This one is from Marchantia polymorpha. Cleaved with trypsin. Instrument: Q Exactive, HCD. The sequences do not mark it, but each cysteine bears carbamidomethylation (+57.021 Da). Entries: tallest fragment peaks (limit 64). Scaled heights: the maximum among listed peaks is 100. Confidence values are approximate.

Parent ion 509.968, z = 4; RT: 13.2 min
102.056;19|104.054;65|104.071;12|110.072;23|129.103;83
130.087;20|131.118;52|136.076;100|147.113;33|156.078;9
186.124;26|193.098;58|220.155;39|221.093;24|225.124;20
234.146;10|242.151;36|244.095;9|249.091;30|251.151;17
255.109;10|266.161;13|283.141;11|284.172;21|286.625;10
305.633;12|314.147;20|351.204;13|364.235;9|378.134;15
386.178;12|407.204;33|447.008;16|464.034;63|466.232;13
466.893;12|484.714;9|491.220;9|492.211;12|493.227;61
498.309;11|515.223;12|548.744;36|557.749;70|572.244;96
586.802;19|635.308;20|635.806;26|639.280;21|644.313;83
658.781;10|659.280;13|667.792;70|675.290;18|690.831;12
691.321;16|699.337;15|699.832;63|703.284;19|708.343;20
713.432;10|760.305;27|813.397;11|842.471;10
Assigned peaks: {"102.056": "immonium E", "104.054": "immonium M", "110.072": "immonium H", "129.103": "y1-H2O", "130.087": "y1-NH3", "136.076": "immonium Y", "147.113": "y1", "193.098": "internal GY-CO", "221.093": "internal GY", "234.146": "y2", "244.095": "internal NE", "255.109": "b2-NH3", "286.625": "b5++", "386.178": "b3", "407.204": "y7++", "484.714": "y9-NH3++", "493.227": "y9++", "515.223": "b4", "548.744": "y10-H2O++", "557.749": "y10++", "572.244": "b5", "639.280": "y11++", "658.781": "y12-H2O++", "659.280": "y12-NH3++", "667.792": "y12++", "675.290": "a6", "703.284": "b6", "760.305": "b7", "813.397": "y7"}
Matches:
* DRNEGMGYEGDGHRDNSK 99%
Modifications: none | Theoretical neutral mass: 2035.8402 Da | Intensity explained: 56% | From protein: BAT2 N-terminal domain-containing protein (AXG93_1487s1160, A0A176WN51) | Residues: 514-531 | Species: Marchantia polymorpha | Order taken from the database: D1-N3, G10-D11, G12-N16